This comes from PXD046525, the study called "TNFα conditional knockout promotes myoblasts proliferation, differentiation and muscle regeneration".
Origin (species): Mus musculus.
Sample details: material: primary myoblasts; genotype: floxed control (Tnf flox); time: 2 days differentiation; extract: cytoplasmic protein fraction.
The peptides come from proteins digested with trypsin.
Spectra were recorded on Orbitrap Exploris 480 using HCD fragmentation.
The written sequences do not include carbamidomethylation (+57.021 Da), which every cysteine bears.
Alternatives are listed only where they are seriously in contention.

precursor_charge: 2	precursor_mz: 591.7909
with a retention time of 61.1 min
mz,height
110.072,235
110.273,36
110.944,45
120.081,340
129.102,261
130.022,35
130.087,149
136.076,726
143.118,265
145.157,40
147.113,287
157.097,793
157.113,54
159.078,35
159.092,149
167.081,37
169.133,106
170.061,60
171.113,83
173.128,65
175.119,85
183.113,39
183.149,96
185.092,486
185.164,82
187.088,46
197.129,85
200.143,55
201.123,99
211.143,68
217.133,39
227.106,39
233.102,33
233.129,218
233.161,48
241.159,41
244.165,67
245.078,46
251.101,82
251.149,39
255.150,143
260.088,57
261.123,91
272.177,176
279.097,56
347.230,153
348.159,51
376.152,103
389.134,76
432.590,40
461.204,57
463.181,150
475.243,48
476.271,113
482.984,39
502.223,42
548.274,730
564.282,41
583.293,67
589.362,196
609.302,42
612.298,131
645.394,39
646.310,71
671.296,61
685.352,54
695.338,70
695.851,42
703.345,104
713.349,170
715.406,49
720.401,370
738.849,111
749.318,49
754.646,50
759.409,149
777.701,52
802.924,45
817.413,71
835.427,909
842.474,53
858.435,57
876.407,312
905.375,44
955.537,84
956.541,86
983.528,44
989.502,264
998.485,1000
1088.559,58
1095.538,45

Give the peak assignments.
y1 (147.113), y3 (347.230), y4 (476.271), y5 (589.362), y6 (720.401), y7 (835.427), y8 (998.485), y9 (1095.538), y9++ (548.274), b2 (185.092), b3 (348.159), b4 (463.181), y1-H2O (129.102), y1-NH3 (130.087), y7-H2O (817.413), b2-H2O (167.081), b8-H2O (905.375), a2 (157.097), internal SI-CO (173.128), internal SI-H2O (183.113), internal SI (201.123), internal PY-CO (233.129), internal YD-CO (251.101), internal PY (261.123), internal YD (279.097), internal PYD (376.152), internal MLES (461.204), internal PYDMLE (749.318), Y immonium (136.076)

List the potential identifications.
SPYDMLESIK [very strong, 99%]

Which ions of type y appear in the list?
y1, y3, y4, y5, y6, y7, y8 and y9.

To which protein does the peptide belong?
Annexin A2 (Anxa2, P07356), residues 236 to 245.